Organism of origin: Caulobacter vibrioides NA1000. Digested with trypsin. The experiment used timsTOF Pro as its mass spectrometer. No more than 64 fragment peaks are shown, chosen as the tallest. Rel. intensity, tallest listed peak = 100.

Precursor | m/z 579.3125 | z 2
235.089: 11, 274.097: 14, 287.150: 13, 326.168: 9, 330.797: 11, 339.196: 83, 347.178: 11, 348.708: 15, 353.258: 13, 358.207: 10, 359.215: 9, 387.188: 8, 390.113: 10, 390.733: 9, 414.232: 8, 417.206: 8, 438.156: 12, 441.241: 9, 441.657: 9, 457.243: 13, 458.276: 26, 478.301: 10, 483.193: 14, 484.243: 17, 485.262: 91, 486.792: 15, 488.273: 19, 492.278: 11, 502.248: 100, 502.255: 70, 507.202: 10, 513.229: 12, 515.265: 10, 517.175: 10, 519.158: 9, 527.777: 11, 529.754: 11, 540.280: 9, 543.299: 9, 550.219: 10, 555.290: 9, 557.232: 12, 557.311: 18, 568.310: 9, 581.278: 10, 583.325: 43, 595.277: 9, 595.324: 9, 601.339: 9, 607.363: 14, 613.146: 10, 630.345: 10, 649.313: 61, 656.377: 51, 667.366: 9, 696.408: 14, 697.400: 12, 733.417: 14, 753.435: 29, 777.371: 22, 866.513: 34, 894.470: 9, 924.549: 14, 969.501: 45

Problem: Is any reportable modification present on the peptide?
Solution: No, none to report.

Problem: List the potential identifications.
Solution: AVPIQFPIGSE (0.99)

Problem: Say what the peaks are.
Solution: 235.089 is y2; 387.188 is y4-H2O; 484.243 is y5-H2O; 492.278 is b5-NH3; 502.248 is y5; 583.325 is internal PIQFP; 649.313 is y6; 656.377 is b6; 696.408 is internal PIQFPI; 753.435 is b7; 777.371 is y7; 866.513 is b8; 969.501 is y9-H2O

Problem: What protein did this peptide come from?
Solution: Elongation factor G (fusA, B8H414), residues 159 to 169.

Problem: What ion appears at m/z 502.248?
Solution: It is y5 at m/z 502.248: the last 5 residues (PIGSE), charge 1+.

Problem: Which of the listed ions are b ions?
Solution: b6, b7 and b8.